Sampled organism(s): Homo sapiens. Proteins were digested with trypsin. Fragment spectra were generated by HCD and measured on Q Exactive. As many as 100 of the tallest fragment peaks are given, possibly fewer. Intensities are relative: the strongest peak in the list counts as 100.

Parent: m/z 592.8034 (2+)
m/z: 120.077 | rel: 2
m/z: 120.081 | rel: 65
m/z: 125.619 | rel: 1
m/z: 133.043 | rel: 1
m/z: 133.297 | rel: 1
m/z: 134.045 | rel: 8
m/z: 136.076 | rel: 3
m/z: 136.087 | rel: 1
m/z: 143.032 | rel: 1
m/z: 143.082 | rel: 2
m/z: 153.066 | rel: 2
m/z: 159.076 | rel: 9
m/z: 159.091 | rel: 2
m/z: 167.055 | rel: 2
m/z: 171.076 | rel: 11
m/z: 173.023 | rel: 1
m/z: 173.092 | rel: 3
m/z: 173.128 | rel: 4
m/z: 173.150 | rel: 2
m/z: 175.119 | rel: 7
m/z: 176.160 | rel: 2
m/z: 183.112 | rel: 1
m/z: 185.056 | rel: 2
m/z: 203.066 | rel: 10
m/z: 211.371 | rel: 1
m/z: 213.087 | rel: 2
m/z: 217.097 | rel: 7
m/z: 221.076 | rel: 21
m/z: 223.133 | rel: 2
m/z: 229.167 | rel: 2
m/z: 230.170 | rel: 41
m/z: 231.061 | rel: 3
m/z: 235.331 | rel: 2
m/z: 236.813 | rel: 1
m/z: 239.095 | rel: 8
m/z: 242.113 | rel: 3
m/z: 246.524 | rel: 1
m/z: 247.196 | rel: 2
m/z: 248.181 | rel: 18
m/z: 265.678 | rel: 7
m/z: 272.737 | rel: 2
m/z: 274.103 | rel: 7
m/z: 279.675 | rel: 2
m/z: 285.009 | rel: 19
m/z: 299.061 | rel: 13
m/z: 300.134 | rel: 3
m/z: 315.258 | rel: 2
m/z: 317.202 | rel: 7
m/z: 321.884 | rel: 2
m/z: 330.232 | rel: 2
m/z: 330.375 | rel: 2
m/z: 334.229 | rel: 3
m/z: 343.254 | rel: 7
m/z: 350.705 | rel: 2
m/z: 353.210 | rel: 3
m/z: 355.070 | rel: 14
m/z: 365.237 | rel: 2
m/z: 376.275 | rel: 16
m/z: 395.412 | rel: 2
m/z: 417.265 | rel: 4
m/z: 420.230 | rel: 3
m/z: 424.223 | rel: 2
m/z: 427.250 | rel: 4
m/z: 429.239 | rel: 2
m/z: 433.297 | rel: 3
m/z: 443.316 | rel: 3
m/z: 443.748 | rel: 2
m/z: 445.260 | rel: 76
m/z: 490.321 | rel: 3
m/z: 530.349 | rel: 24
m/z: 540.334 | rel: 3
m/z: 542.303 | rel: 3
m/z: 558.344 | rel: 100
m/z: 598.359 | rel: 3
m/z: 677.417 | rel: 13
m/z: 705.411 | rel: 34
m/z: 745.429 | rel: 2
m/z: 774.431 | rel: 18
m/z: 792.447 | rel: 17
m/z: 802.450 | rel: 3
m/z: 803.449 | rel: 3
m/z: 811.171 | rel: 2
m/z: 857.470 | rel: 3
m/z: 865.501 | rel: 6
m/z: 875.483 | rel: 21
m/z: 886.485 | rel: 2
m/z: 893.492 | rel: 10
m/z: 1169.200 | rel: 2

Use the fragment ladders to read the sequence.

The precursor ion (m/z 592.8034, charge 2+) has a neutral mass of 1183.592 Da.

Beginning at a proton (1.007), read the b ions from the N-terminus:
b1 317.202: +316.195 = S with the terminal +229.16
b2 445.260: +128.058 = Q
b3 558.344: +113.084 = L/I
b4 705.411: +147.067 = F
b5 792.447: +87.036 = S
b6 893.492: +101.045 = T
Remaining mass between the last b ion and MH+ - H2O: 273.10 = possibly C(+57.02) + L/I, or S + W

That gives (tmt)-SQLFST<gap 273.10>; these steps do not settle the rest. I and L are not distinguished.

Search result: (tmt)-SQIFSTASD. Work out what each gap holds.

273.10: ASD, 273.096 by calculation
Total: 1183.592 Da calculated, 1183.592 Da from the precursor.

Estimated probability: 99%
Peak assignments: 134.045 [y1], 221.076 [y2], 317.202 [b1], 445.260 [b2], 558.344 [b3], 705.411 [b4], 792.447 [b5], 893.492 [b6], 203.066 [y2-H2O], 274.103 [y3-H2O], 427.250 [b2-H2O], 540.334 [b3-H2O], 774.431 [b5-H2O], 875.483 [b6-H2O], 417.265 [a2], 530.349 [a3], 677.417 [a4], 865.501 [a6], 159.076 [int AS], 173.092 [int TA], 120.081 [imm(F)], 230.170 [intact tag]